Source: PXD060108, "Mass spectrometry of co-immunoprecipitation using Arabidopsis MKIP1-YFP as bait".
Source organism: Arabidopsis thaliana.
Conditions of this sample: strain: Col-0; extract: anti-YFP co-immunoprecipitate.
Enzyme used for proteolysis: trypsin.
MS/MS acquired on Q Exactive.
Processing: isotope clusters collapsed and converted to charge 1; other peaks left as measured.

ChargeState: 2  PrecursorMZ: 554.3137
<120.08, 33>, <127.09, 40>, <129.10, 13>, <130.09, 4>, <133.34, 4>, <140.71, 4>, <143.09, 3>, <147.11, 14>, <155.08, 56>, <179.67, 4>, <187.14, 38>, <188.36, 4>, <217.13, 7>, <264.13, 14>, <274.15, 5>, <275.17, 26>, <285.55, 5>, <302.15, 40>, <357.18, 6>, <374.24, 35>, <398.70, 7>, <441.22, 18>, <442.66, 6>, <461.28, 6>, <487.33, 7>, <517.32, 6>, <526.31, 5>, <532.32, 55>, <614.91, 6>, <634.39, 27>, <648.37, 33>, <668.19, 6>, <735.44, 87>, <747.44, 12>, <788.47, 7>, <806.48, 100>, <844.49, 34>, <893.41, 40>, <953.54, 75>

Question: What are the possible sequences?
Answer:
1. GPFATFIVQK [99%]

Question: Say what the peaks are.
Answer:
  120.08 immonium F
  127.09 a2
  129.10 y1-H2O
  130.09 y1-NH3
  147.11 y1
  155.08 b2
  274.15 a3
  275.17 y2
  302.15 b3
  374.24 y3
  461.28 int(TFIV)
  487.33 y4
  634.39 y5
  735.44 y6
  788.47 y7-H2O
  806.48 y7
  953.54 y8

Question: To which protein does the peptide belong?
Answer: Translation initiation factor IF-2, chloroplastic (At1g17220, Q9SHI1), residues 693 to 702; number of other genes with the same peptide: 1.